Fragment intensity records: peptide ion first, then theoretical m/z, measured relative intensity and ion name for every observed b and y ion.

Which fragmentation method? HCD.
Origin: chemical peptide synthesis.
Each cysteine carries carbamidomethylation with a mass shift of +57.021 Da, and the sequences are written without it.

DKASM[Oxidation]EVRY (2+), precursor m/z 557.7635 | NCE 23
182.0812=13%(y1) 244.1292=39%(b2) 315.1663=15%(b3) 338.1823=10%(y2) 437.2507=22%(y3)
467.2266=35%(b8++) 500.2500=63%(y8++) 566.2933=6%(y4) 678.2763=12%(b6) 713.3287=11%(y5)
777.3447=10%(b7) 800.3607=49%(y6) 871.3978=100%(y7)

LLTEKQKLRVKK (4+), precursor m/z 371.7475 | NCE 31
147.1128=54%(y1) 227.1754=9%(b2) 275.2078=5%(y2) 343.2415=3%(y8+++) 386.2818=7%(y6++)
419.9382=100%(y10+++) 446.6258=2%(b11+++) 450.3111=20%(y7++) 457.6329=59%(y11+++) 514.3586=55%(y8++)
530.3773=4%(y4) 578.8799=41%(y9++) 629.4037=55%(y10++) 643.4614=13%(y5) 771.5563=17%(y6)
899.6149=10%(y7)

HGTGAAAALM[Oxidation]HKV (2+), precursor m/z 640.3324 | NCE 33
195.0876=100%(b2) 246.1812=29%(y2) 296.1353=17%(b3) 353.1568=8%(b4) 383.2401=32%(y3)
424.1939=16%(b5) 495.2310=12%(b6) 517.7454=7%(b11++) 530.2755=9%(y4) 566.2681=12%(b7)
571.8030=11%(y12++) 581.7929=67%(b12++) 637.3052=15%(b8) 643.3596=8%(y5) 714.3967=10%(y6)
750.3893=20%(b9) 785.4338=9%(y7) 856.4709=10%(y8) 897.4247=20%(b10) 984.5295=13%(y10)
1034.4836=8%(b11) 1085.5771=18%(y11) 1142.5986=33%(y12)

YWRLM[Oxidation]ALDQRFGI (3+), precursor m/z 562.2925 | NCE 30
132.1019=13%(y1) 189.1234=7%(y2) 350.1499=6%(b2) 383.6889=21%(b5++) 419.2074=23%(b6++)
492.2929=11%(y4) 506.2510=9%(b3) 533.2629=5%(b8++) 533.7711=3%(y9++) 620.3515=71%(y5)
668.3637=53%(y11++) 675.3428=10%(b10++) 735.3784=100%(y6) 761.4034=80%(y12++) 766.3705=12%(b5)
777.3878=17%(b12++) 837.4076=34%(b6) 848.4625=11%(y7) 919.4996=17%(y8)

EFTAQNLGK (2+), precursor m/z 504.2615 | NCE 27
147.1128=11%(y1) 204.1343=65%(y2) 277.1183=25%(b2) 280.1635=2%(y5++) 315.6821=9%(y6++)
317.2183=23%(y3) 366.2060=45%(y7++) 378.1660=4%(b3) 431.2613=62%(y4) 439.7402=7%(y8++)
559.3198=83%(y5) 630.3569=85%(y6) 731.4046=100%(y7) 878.4730=3%(y8)

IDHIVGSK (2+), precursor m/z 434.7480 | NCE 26
147.1128=21%(y1) 229.1183=12%(b2) 234.1448=4%(y2) 291.1663=14%(y3) 320.6925=100%(y6++)
366.1772=28%(b3) 378.2060=72%(y7++) 390.2347=28%(y4) 479.2613=11%(b4) 503.3188=28%(y5)
578.3297=8%(b5) 635.3511=2%(b6) 640.3777=35%(y6) 722.3832=6%(b7) 755.4046=43%(y7)

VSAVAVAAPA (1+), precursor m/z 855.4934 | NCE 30
187.1077=26%(y2) 258.1448=27%(y3) 329.1819=59%(y4) 357.2133=14%(b4) 428.2504=78%(y5)
499.2875=100%(y6) 527.3188=21%(b6) 598.3559=30%(y7) 669.3930=12%(y8)

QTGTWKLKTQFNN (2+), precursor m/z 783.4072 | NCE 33
133.0608=39%(y1) 230.1135=100%(b2) 247.1037=66%(y2) 388.1827=12%(b4) 394.1721=41%(y3)
522.7955=14%(b9++) 623.2784=22%(y5) 660.3589=14%(b11++) 668.8541=19%(y11++) 717.3804=29%(b12++)
719.3779=23%(y12++) 751.3734=61%(y6) 815.4410=27%(b7) 864.4574=59%(y7) 943.5359=12%(b8)
992.5524=49%(y8) 1044.5836=12%(b9) 1178.6317=18%(y9) 1336.7008=20%(y11)

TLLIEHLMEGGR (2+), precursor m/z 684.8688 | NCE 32
175.1190=10%(y1) 215.1390=100%(b2) 289.1619=22%(y3) 328.2231=60%(b3) 400.1976=31%(y7++)
418.2045=12%(y4) 441.3072=5%(b4) 464.7189=12%(y8++) 521.2609=32%(y9++) 549.2449=42%(y5)
570.3497=4%(b5) 577.8030=53%(y10++) 634.3450=13%(y11++) 662.3290=49%(y6) 707.4086=8%(b6)
799.3879=79%(y7) 820.4927=7%(b7) 928.4305=99%(y8) 1041.5146=65%(y9) 1080.5758=3%(b9)
1154.5986=40%(y10)

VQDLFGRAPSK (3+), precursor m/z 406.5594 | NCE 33
147.1128=47%(y1) 228.1343=10%(b2) 234.1448=7%(y2) 308.1823=6%(y6++) 331.1976=17%(y3)
343.1612=4%(b3) 381.7165=33%(y7++) 402.2347=5%(y4) 438.2585=15%(y8++) 495.7720=13%(y9++)
558.3358=5%(y5) 559.8013=6%(y10++) 615.3573=72%(y6) 660.3351=7%(b6) 762.4257=100%(y7)
816.4363=4%(b7) 875.5098=21%(y8) 990.5367=10%(y9)

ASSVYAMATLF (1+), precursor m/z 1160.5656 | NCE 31
159.0764=6%(b2) 246.1084=8%(b3) 279.1703=17%(y2) 345.1768=43%(b4) 508.2402=84%(b5)
579.2773=100%(b6) 710.3178=53%(b7) 781.3549=22%(b8) 882.4026=13%(b9)

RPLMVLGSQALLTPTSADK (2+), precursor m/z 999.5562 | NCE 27
147.1128=12%(y1) 262.1397=14%(y2) 333.1768=5%(y3) 420.2089=17%(y4) 527.2973=13%(b10++)
583.8394=9%(b11++) 618.3093=100%(y6) 640.3814=8%(b12++) 690.9052=17%(b13++) 710.4382=6%(b6)
719.3570=45%(y7) 832.4411=8%(y8) 926.5035=7%(b18++) 982.5502=12%(b9) 1016.5623=4%(y10)
1053.5874=15%(b10) 1166.6714=19%(b11) 1279.7555=42%(b12) 1380.8032=78%(b13) 1578.9036=6%(b15)
1736.9728=7%(b17) 1851.9998=7%(b18)